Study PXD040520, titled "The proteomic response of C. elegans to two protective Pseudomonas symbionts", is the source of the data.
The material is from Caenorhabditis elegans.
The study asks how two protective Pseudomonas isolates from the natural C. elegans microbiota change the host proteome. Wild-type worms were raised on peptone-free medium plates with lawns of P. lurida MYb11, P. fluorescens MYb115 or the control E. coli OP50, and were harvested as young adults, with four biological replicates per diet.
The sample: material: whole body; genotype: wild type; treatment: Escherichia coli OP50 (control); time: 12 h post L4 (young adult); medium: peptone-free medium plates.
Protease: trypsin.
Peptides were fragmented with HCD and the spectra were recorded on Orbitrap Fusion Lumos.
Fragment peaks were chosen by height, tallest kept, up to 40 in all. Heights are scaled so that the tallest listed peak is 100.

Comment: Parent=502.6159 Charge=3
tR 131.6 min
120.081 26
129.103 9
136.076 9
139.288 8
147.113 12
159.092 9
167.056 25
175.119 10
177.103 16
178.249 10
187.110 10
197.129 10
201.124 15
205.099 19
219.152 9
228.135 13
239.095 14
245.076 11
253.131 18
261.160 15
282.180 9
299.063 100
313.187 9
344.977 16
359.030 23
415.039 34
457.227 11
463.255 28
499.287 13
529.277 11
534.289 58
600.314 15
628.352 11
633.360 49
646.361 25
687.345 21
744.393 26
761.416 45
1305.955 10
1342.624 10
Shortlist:
1. VSIAQFVQVAASSAK (99%)
Modified residues: none
Mass error: +0.6 ppm
Share of listed intensity explained: 45%
Cleavages seen: 8 of 14
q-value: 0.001
Protein match: Puromycin-sensitive aminopeptidase (pam-1, Q4TT88)
Protein positions: 655-669
Species: Caenorhabditis elegans
Measured neutral mass: 1504.826 Da
Residues the ladder does not order: V1-S2, I3-Q5, A11-A14
Labelled peaks:
mz,ion
120.081,immonium F
129.103,y1-18
147.113,y1
187.110,b2
201.124,y2-17
228.135,internal VQ
282.180,b3-18
313.187,internal IAQ
463.255,y5
499.287,b5
534.289,y6
628.352,b6-18
633.360,y7
646.361,b6
744.393,y8-17
761.416,y8